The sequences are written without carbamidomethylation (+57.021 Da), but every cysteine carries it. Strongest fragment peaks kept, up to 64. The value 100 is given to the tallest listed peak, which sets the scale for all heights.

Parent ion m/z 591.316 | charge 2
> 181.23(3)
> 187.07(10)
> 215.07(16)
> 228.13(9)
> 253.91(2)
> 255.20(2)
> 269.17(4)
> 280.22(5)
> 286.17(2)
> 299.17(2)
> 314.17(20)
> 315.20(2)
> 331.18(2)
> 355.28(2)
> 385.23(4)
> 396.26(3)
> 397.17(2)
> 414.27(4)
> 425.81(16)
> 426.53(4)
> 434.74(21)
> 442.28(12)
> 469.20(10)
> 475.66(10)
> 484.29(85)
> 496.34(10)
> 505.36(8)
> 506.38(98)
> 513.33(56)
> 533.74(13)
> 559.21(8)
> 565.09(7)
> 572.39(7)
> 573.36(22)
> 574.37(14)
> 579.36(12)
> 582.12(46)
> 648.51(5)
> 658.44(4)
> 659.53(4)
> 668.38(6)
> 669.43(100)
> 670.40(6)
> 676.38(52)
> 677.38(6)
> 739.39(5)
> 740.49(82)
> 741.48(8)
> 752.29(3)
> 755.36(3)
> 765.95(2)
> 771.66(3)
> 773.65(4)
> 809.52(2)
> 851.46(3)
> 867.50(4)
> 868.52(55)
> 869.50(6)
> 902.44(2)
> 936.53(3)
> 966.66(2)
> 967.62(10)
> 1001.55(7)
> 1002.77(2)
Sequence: DVVQAYPEVR[Label:13C(6)] [0.99]
Intensity explained: 81%; Bond coverage: 8 of 9; Source protein: ATP-dependent RNA helicase A (DHX9, Q08211); Position in protein: 529-538; Organism: Homo sapiens; Order taken from the database: P7-E8
Peak assignments:
181.23  y(1)
187.07  a(2)
215.07  b(2)
280.22  y(2)
314.17  b(3)
414.27  a(4)
425.81  y(7)-H2O^2+
434.74  y(7)^2+
442.28  b(4)
484.29  y(8)^2+
496.34  b(5)-NH3
506.38  y(4)
513.33  b(5)
533.74  y(9)^2+
582.12  precursor-H2O^2+
658.44  b(6)-H2O
669.43  y(5)
670.40  y(5) M+1
676.38  b(6)
677.38  b(6) M+1
740.49  y(6)
741.48  y(6) M+1
755.36  b(7)-H2O
851.46  y(7)-NH3
868.52  y(7)
869.50  y(7) M+1
902.44  b(8)
967.62  y(8)
1001.55  b(9)

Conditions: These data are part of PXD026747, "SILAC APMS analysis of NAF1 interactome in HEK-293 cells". Origin (species): Homo sapiens. Sample details: strain: Flp-In T-REx 293; material: cells; time: 3 h induction. enzyme=trypsin. Instrument of acquisition: LTQ Orbitrap Elite. Expect fragment mass errors of up to 0.5 m/z.